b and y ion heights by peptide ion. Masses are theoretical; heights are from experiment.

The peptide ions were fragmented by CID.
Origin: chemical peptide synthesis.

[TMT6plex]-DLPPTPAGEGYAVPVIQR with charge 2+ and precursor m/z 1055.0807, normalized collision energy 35
345.197	31	b1
416.262	3	y3
458.281	43	b2
515.330	1	y4
555.334	11	b3
612.383	49	y5
678.867	5	y13++
711.451	10	y6
729.391	2	y14++
753.434	25	b5
777.917	2	y15++
782.488	9	y7
826.444	100	y16++
882.986	10	y17++
921.524	6	b7
945.552	4	y8
978.546	3	b8
1002.573	26	y9
1107.588	10	b9
1131.616	4	y10
1164.610	1	b10
1188.637	10	y11
1259.674	3	y12
1327.673	6	b11
1356.727	48	y13
1398.710	9	b12
1457.775	5	y14
1497.779	26	b13
1554.828	24	y15
1651.880	81	y16
1693.900	2	b15
1764.964	16	y17
1806.984	2	b16
1935.042	2	b17

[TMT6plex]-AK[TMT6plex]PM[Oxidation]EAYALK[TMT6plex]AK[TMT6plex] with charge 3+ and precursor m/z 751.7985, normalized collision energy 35
301.207	19	b1
329.736	19	b2++
376.276	81	y1
402.789	38	y3++
447.313	81	y2
459.331	50	y4++
494.850	25	y5++
516.302	12	b5++
551.820	25	b6++
576.381	44	y6++
611.900	88	y7++
633.352	44	b7++
658.465	100	b2
668.870	44	b8++
676.421	38	y8++
725.412	69	b9++
798.465	50	y10++
804.571	50	y3
902.553	6	b4
904.041	100	b10++
917.655	56	y4
939.560	38	b11++
977.094	19	y11++
988.692	31	y5
1031.596	31	b5
1102.633	12	b6
1151.755	12	y6
1222.792	12	y7

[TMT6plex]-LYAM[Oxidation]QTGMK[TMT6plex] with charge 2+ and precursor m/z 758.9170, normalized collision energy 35
343.254	100	b1
376.276	83	y1
470.743	2	y6++
506.318	99	b2
507.316	47	y2
564.338	96	y3
577.355	86	b3
587.794	6	y8++
665.385	85	y4
724.390	35	b4
793.444	52	y5
852.449	33	b5
940.479	40	y6
953.496	30	b6
1010.518	17	b7
1011.516	54	y7
1141.558	39	b8
1174.580	86	y8

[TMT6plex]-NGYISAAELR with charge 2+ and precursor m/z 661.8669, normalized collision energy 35
288.203	61	y2
344.213	11	b1
401.235	8	b2
417.246	2	y3
461.753	2	y8++
488.283	4	y4
490.264	2	y9++
559.320	5	y5
564.298	27	b3
646.352	32	y6
677.382	19	b4
759.436	15	y7
764.414	16	b5
835.451	20	b6
906.488	27	b7
922.499	8	y8
979.521	38	y9
1035.531	100	b8
1148.615	15	b9

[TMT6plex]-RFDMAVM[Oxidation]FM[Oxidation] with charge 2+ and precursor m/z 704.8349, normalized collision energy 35
313.122	25	y2
386.271	6	b1
390.207	2	b4++
425.726	4	b5++
460.157	18	y3
475.260	21	b6++
533.340	5	b2
548.778	66	b7++
559.225	7	y4
622.312	88	b8++
630.263	14	y5
648.367	100	b3
761.303	31	y6
779.407	11	b4
850.444	18	b5
876.330	1	y7
949.513	49	b6
1023.398	1	y8
1096.548	23	b7
1243.616	8	b8

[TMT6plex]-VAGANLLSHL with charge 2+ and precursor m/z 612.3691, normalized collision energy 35
269.161	43	y2
329.239	19	b1
356.193	31	y3
400.276	8	b2
412.735	2	y8++
448.253	2	y9++
457.297	5	b3
469.277	16	y4
528.334	8	b4
546.822	100	b9++
582.361	17	y5
642.377	27	b5
696.404	5	y6
755.461	42	b6
767.441	8	y7
824.462	6	y8
868.545	94	b7
895.500	30	y9
955.577	89	b8

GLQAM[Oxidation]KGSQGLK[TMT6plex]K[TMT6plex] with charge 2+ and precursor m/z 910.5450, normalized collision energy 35
299.171	2	b3
376.276	4	y1
652.427	10	y8++
722.911	8	b12++
725.944	18	y9++
761.463	21	y10++
789.392	1	b8
825.492	2	y11++
846.618	100	y3
882.034	11	y12++
1303.846	7	y8
1444.814	2	b12
1450.882	6	y9
1521.919	7	y10

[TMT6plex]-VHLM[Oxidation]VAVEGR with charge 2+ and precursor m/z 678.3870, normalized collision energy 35
232.140	80	y2
315.682	3	y6++
329.239	100	b1
361.183	14	y3
389.200	2	y7++
413.246	23	b5++
445.742	1	y8++
448.765	47	b6++
460.251	17	y4
466.298	57	b2
498.299	14	b7++
514.271	39	y9++
531.289	21	y5
562.820	14	b8++
579.382	70	b3
591.331	11	b9++
630.357	30	y6
726.417	14	b4
777.392	30	y7
825.485	16	b5
890.476	33	y8
896.523	26	b6
995.591	30	b7
1027.535	99	y9
1124.634	80	b8
1181.655	21	b9

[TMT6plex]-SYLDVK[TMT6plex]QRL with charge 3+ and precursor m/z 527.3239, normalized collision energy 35
317.202	3	b1
436.798	100	y5++
480.266	6	b2
494.311	3	y6++
550.853	1	y7++
582.855	26	b6++
593.350	4	b3
632.385	6	y8++
646.884	16	b7++
708.377	84	b4

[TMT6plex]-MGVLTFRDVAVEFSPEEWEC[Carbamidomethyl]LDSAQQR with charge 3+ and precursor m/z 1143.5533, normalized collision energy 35
361.211	4	b1
418.232	4	b2
431.236	4	y3
489.227	16	y8++
502.273	7	y4
517.301	20	b3
517.805	11	b7++
553.748	4	y9++
575.318	36	b8++
589.305	87	y5
624.852	9	b9++
630.385	18	b4
646.788	13	y10++
660.371	27	b10++
704.332	27	y6
709.905	31	b11++
711.309	16	y11++
731.432	13	b5
774.426	80	b12++
775.831	20	y12++
817.416	16	y7
824.357	13	y13++
847.961	56	b13++
867.873	13	y14++
878.501	40	b6
891.477	69	b14++
940.003	13	b15++
941.407	16	y15++
977.447	58	y8
1004.524	49	b16++
1005.929	22	y16++
1034.602	27	b7
1055.463	27	y17++
1069.046	56	b17++
1090.981	33	y18++
1106.490	49	y9
1149.629	20	b8
1162.085	13	b18++
1198.029	7	y20++
1226.606	31	b19++
1248.697	29	b9
1276.080	11	y21++
1292.569	44	y10
1306.622	13	b20++
1319.734	16	b10
1349.614	13	y22++
1363.164	9	b21++
1400.138	13	y23++
1418.803	42	b11
1420.677	98	b22++
1421.611	100	y11
1456.680	22	y24++
1464.193	7	b23++
1499.712	9	b24++
1506.214	7	y25++
1534.725	24	y26++
1547.845	18	b12
1550.654	9	y12
1563.741	11	b25++
1627.770	18	b26++
1647.707	38	y13
1694.914	11	b13
1734.739	16	y14
1781.946	13	b14
1881.807	13	y15